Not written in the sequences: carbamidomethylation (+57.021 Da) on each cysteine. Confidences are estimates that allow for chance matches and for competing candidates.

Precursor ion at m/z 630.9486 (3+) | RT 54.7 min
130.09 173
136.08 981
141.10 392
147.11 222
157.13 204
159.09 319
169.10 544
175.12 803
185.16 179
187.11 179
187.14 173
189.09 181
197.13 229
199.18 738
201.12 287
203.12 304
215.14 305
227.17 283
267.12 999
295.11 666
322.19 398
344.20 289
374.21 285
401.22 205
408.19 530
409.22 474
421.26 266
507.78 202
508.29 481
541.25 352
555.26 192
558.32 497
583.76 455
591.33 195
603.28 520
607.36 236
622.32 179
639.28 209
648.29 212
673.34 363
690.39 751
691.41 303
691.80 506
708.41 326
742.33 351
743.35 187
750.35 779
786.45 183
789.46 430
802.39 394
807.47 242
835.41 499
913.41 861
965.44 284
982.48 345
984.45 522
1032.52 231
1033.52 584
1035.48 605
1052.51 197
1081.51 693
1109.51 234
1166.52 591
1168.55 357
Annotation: 267.12 a2, 136.08 Y immonium, 175.12 y1, 295.11 b2, 1166.52 y10, 408.19 b3, 691.80 y12^2, 558.32 y4, 583.76 y10^2, 322.19 y2, 802.39 y6, 673.34 y5, 742.33 y13^2, 344.20 b3-CH4SO, 965.44 y7, 421.26 y3, 1109.51 y9, 648.29 y11^2, 639.28 y11-H2O^2, 555.26 y9^2
Proposed peptides:
1) M[Oxidation]FLTSEGGSYEDHVFR [99%]
PTMs: oxidation on M1; Formula: C83H119N21O28S; Theoretical neutral mass: 1889.8254 Da; Precursor error: -0.8 ppm; Share of listed intensity explained: 37%; Backbone bonds with an ion: 13 of 15; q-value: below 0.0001; Protein: Vitellogenin domain-containing protein (A0A7M7G6M5); Observed mass: 1889.824 Da

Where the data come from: The sample was prepared from Nasonia vitripennis. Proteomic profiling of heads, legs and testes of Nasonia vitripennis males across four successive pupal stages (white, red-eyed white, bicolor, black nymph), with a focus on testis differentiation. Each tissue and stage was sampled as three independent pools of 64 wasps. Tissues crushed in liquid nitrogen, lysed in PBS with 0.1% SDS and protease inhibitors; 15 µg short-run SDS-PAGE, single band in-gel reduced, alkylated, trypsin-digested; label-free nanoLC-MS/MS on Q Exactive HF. The digest was prepared with trypsin. MS/MS acquired on Q Exactive HF.